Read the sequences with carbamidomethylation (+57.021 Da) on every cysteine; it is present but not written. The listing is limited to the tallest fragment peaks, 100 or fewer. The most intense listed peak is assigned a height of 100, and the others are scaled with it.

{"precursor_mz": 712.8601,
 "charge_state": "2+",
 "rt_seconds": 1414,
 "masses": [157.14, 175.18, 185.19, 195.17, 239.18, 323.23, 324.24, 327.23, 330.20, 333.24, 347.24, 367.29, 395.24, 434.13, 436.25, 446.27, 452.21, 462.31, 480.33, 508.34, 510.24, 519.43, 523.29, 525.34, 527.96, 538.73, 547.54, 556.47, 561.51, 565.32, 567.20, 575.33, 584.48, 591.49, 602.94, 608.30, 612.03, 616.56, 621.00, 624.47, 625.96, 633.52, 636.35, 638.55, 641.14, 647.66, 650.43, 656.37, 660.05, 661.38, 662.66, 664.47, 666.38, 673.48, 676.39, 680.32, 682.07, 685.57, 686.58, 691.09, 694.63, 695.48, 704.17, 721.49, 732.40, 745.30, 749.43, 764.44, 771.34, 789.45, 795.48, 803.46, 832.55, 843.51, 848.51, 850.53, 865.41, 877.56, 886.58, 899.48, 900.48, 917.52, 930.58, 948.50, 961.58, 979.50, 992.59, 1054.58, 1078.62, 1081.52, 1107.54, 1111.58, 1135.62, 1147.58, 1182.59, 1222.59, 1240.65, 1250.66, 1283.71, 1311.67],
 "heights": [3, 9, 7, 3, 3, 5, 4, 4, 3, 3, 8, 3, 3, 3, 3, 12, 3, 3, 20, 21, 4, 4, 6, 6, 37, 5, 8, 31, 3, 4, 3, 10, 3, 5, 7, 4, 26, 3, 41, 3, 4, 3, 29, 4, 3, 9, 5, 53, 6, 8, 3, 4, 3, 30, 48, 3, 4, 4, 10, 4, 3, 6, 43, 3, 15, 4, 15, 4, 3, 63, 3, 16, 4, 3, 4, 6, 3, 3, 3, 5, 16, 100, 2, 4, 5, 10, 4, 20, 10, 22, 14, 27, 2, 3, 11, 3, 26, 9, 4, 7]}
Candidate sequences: {"IAEGHQITEVGDR": "very high, 99%"}
Molecular formula: C59H97N19O22
Monoisotopic mass: 1423.7056 Da
Cleavages seen: 12 of 12
Precursor neutral mass: 1423.706 Da
Order taken from the database: none
Peak annotations:
- 175.18: y1
- 185.19: b2
- 347.24: y3
- 395.24: y7^2
- 446.27: y4
- 480.33: a5
- 508.34: b5
- 527.96: y9^2
- 547.54: y10-H2O^2
- 556.47: y10^2
- 575.33: y5
- 612.03: y11-H2O^2
- 621.00: y11^2
- 636.35: b6
- 656.37: y12^2
- 676.39: y6
- 704.17: prec-H2O^2
- 721.49: a7
- 732.40: b7-NH3
- 749.43: b7
- 789.45: y7
- 832.55: b8-H2O
- 850.53: b8
- 899.48: y8-H2O
- 900.48: y8-NH3
- 917.52: y8
- 961.58: b9-H2O
- 979.50: b9
- 1054.58: y9
- 1078.62: b10
- 1111.58: y10
- 1135.62: b11
- 1240.65: y11
- 1250.66: b12
- 1311.67: y12

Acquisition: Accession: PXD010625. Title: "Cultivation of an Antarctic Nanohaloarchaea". Cell pellet bead-beaten in RIPA buffer; proteins separated on 3-8% Tris-acetate gel, silver-stained, sliced by size range, reduced, alkylated, trypsin-digested in gel; nanoLC-MS/MS on Orbitrap Fusion Lumos. Conditions of this sample: run type: fraction series; organism: Candidatus Nanohaloarchaeum antarcticus with Halorubrum lacusprofundi (enrichment co-culture); material: cells (whole cell protein extract); extract: SDS-PAGE gel slice, in-gel trypsin digest; fraction: gel slice below 52 kDa. Protease for the digest: trypsin. Which instrument? Orbitrap Fusion Lumos. Expect fragment mass errors of up to 0.5 m/z.